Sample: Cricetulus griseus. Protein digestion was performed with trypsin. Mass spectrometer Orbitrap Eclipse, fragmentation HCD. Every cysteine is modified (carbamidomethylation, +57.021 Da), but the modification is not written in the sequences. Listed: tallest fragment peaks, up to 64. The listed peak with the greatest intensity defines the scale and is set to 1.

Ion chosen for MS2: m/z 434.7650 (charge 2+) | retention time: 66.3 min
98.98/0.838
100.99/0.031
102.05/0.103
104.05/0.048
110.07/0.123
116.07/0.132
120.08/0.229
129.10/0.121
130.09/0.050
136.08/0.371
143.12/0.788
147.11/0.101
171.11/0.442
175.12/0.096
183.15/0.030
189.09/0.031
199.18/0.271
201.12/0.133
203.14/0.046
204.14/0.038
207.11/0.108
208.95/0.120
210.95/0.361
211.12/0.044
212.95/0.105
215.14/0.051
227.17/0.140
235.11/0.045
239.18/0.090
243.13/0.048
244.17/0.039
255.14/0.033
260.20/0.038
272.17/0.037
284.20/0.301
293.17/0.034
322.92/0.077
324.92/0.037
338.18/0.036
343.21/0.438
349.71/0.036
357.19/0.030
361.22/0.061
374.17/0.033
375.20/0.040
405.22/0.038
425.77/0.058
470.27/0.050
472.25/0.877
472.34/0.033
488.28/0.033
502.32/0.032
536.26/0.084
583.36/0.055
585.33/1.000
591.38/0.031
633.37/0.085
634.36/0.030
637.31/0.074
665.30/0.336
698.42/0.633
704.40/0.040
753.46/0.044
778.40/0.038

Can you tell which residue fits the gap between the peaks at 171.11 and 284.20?
Spacing 113.09 -> leucine or isoleucine (L/I), residue mass 113.08.

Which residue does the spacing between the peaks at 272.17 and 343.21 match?
The step is 71.04; alanine (A) has residue mass 71.04 and matches it.

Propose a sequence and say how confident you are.
GLLLEARP
Probability: 99%

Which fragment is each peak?
mz,ion
102.05,immonium E
116.07,y1
143.12,a2
171.11,b2
199.18,LL-CO internal
215.14,LE-CO internal
227.17,LL internal
243.13,LE internal
255.14,y2-NH3
272.17,y2
284.20,b3
293.17,y5^2
343.21,y3
349.71,y6^2
357.19,EAR internal
470.27,LEAR internal
472.25,y4
585.33,y5
698.42,y6
753.46,b7

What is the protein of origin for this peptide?
Alpha-ketoglutarate-dependent dioxygenase FTO (I79_003729, G3H0R3), residues 495 to 502.

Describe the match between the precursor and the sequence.
m/z calculated: 434.7662. Resulting error: -2.7 ppm.

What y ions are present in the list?
y1, y2, y3, y4, y5 and y6.

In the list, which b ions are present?
b2, b3 and b7.